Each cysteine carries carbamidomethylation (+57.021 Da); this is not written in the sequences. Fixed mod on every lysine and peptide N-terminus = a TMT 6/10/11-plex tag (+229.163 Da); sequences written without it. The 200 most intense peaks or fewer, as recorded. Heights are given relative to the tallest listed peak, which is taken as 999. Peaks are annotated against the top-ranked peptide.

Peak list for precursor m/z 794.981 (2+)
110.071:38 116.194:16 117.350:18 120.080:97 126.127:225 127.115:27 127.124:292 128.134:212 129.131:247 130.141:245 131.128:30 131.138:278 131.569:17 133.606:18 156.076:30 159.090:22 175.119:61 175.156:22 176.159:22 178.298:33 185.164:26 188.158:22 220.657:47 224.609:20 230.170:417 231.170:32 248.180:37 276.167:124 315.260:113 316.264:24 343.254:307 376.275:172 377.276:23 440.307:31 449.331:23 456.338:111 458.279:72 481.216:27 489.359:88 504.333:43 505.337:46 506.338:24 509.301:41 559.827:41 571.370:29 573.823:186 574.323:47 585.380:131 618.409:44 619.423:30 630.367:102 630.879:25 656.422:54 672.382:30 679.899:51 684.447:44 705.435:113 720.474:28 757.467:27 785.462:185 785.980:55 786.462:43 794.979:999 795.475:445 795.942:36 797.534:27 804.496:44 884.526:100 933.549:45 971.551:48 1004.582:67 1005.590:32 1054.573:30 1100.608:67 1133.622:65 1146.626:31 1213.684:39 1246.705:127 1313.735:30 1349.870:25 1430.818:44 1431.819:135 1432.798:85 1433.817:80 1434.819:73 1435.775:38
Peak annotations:
- 376.275: y1
- 489.359: y2
- 618.409: y3
- 705.435: y4
- 804.496: y5
- 933.549: y6
- 1004.582: y7
- 1133.622: y8
- 1246.705: y9
- 343.254: b1
- 456.338: b2
- 585.380: b3
- 656.422: b4
- 785.462: b5
- 884.526: b6
- 971.551: b7
- 1100.608: b8
- 1213.684: b9
- 315.260: a1
- 757.467: a5
- 785.980: prec-H2O++
- 794.979: prec++
- 230.170: intact tag
- 126.127: reporter ion
- 127.124: reporter ion
- 128.134: reporter ion
- 129.131: reporter ion
- 130.141: reporter ion
- 131.138: reporter ion
- 231.170: intact tag M+1
- 316.264: a1 M+1
- 377.276: y1 M+1
- 786.462: b5 M+1
- 795.475: prec++ M+1
- 1005.590: y7 M+1
Candidate peptides:
#1 LLEAEVSELK, probability 0.99
Modifications: only the fixed ones | Formula: C66[13C]8H127N13[15N]2O22 | Monoisotopic mass: 1587.9489 Da | Matched intensity: 71% | Backbone bonds with an ion: 9 of 9 | Protein match: Syntaxin-binding protein 4 (Stxbp4, Q9WV89) | Location: 380-389 | Neutral mass: 1587.947 Da | Residues the ladder does not order: none

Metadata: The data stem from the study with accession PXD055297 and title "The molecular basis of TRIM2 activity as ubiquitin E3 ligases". Species listed for the study: Homo sapiens and Mus musculus. Sample conditions: method: TMT isobaric labelling, high pH reversed-phase fractionation, nanoLC-MS/MS DDA; fraction: fraction 11. The digest was prepared with trypsin. Fragmentation mode: HCD.